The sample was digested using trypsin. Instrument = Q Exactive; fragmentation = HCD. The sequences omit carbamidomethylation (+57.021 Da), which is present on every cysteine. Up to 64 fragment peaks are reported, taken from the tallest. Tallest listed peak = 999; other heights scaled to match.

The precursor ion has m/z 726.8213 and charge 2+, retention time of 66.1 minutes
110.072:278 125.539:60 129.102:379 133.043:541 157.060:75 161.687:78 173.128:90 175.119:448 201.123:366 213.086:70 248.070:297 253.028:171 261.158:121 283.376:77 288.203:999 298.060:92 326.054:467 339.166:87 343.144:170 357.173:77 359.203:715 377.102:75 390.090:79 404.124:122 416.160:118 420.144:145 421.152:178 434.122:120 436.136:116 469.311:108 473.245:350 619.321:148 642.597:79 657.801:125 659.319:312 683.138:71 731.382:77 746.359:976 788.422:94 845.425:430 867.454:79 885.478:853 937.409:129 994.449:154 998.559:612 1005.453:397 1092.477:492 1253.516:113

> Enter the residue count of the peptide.
Its length is 12 residues.

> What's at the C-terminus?
Arginine [R].

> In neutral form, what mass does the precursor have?
1451.628 Da, from (m/z − 1.00728) × 2.

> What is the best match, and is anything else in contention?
{"LSCSCVSWNPSR": "99%"}

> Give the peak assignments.
- imm. C(cam), 133.04
- a2+, 173.13
- y1+, 175.12
- b2+, 201.12
- b3-H2O+, 343.14
- y3+, 359.20
- y4+, 473.25
- y5+, 659.32
- y6+, 746.36
- y7+, 845.43
- y8+, 1005.45
- y9+, 1092.48

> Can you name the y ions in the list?
y1, y3, y4, y5, y6, y7, y8 and y9.

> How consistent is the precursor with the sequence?
The error is -0.4 ppm relative to the theoretical m/z of 726.8216.

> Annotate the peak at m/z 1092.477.
That peak, m/z 1092.477, is y9+: the last 9 residues (SCVSWNPSR), charge 1+.